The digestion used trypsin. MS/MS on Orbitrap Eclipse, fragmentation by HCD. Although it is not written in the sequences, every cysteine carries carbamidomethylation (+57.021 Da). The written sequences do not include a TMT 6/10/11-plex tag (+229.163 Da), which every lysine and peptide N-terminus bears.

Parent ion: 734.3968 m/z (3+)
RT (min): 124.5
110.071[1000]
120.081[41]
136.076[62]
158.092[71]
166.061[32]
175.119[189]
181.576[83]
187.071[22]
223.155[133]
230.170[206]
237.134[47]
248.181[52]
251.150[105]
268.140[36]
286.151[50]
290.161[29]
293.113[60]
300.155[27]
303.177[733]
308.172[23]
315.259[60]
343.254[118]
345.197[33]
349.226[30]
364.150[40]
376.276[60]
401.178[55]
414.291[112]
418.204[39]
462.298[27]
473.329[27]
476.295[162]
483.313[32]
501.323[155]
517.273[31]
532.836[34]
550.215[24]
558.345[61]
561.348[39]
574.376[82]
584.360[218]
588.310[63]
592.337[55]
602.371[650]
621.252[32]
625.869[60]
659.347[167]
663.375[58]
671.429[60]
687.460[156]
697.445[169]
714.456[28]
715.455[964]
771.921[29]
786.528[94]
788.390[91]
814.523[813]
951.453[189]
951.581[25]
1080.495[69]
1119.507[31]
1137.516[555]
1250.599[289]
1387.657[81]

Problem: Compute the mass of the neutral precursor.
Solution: First m/z − 1.00728, then × 3: 2200.169 Da.

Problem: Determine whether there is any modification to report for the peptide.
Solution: Yes, modified as follows: deamidation on Q12.

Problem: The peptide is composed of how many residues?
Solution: The peptide is 19 residues long.

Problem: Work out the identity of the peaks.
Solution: y1+ +R at 175.12, y3+ +GA at 303.18, y4+ +D at 418.20, y5+ +V at 517.27, y6+ +A at 588.31, y7+ +A at 659.35, y8+ +Q(deam) at 788.39, y9+ +Y at 951.45, y10+ +E at 1080.50, y11+ +G at 1137.52, y12+ +L at 1250.60, y13+ +H at 1387.66, b1+ +L at 343.25, b2+ +A at 414.29, b3+ +S at 501.32, b4+ +T at 602.37, b5+ +L at 715.46, b6+ +V at 814.52, b7+ +H at 951.58, b7++ at 476.30, b8++ +L at 532.84, b9++ +G at 561.35, b10++ +E at 625.87, b12++ +YQ(deam) at 771.92, y1-NH3+ at 158.09, y3-NH3+ at 286.15, y4-NH3+ at 401.18, y11-H2O+ at 1119.51, b3-H2O+ at 483.31, b4-H2O+ at 584.36, b5-H2O+ at 697.45, a1+ at 315.26, a3+ at 473.33, a4+ at 574.38, a5+ at 687.46, a6+ at 786.53, internal GE at 187.07, internal HL-CO at 223.16, internal VH at 237.13, internal HL at 251.15, internal EY at 293.11, internal LGE at 300.16, internal HLG at 308.17, internal YQ(deam)A at 364.15, immonium H at 110.07, immonium Y at 136.08, whole tag at 230.17

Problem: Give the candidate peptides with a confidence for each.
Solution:
1) LASTLVHLGEYQ(deam)AAVDGAR, 99%

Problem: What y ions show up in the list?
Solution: y1, y3, y4, y5, y6, y7, y8, y9, y10, y11, y12 and y13.